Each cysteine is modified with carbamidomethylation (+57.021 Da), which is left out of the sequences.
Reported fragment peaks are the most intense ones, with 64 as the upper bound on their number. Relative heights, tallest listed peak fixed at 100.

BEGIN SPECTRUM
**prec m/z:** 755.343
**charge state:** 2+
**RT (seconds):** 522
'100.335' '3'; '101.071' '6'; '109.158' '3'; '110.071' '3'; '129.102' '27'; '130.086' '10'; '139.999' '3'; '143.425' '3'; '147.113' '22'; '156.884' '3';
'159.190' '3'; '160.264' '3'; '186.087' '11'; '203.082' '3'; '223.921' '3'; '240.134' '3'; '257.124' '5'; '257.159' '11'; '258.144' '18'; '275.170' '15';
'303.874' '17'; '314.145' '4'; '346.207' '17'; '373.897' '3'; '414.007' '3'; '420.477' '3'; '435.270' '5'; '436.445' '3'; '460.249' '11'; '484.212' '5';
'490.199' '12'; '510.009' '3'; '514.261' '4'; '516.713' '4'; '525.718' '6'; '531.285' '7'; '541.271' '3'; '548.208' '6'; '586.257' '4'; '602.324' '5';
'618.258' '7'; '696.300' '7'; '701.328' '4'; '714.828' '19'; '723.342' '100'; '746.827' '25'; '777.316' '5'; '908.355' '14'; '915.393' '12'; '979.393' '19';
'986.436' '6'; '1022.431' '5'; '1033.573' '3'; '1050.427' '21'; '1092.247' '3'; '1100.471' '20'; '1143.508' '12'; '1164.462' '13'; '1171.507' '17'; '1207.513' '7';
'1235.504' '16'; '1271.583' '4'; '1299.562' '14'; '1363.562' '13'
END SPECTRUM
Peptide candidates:
1. REM(ox)DQTMAANAQK: 99%
Modified residues: oxidation on M3
Calculated monoisotopic mass: 1508.6712 Da
Matched intensity: 81%
Protein's organism: Homo sapiens
Neutral mass: 1508.671 Da
Stretches of unproven order: R1-D4, Q5-T6
Ions assigned:
mz,ion
101.071,Imm-Q
129.102,y1-H2O
130.086,y1-NH3
147.113,y1
186.087,internal-AN
203.082,internal-MA
257.124,internal-AAN
257.159,y2-H2O
258.144,y2-NH3
275.170,y2
314.145,internal-NAQ
346.207,y3
460.249,y4
484.212,b4-CH4SO
490.199,b8^2+
514.261,y5-NH3
516.713,b9-H2O^2+
525.718,b9^2+
531.285,y5
548.208,b4
602.324,y6
618.258,b11^2+
723.342,prec-CH4SO^2+
746.827,prec-NH3^2+
777.316,b6
908.355,b7
915.393,b8-CH4SO
979.393,b8
986.436,b9-CH4SO
1022.431,a9
1050.427,b9
1100.471,b10-CH4SO
1164.462,b10
1171.507,b11-CH4SO
1207.513,y11-NH3
1235.504,b11
1299.562,b12-CH4SO
1363.562,b12

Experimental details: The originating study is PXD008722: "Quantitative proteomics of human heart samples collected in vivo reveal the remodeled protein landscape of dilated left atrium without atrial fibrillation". The sample derives from Homo sapiens. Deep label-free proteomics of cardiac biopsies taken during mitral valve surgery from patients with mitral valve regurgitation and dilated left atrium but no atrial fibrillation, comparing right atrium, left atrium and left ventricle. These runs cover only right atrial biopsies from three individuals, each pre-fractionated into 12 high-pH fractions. The proteins were cleaved with trypsin. Instrument: Q Exactive, HCD.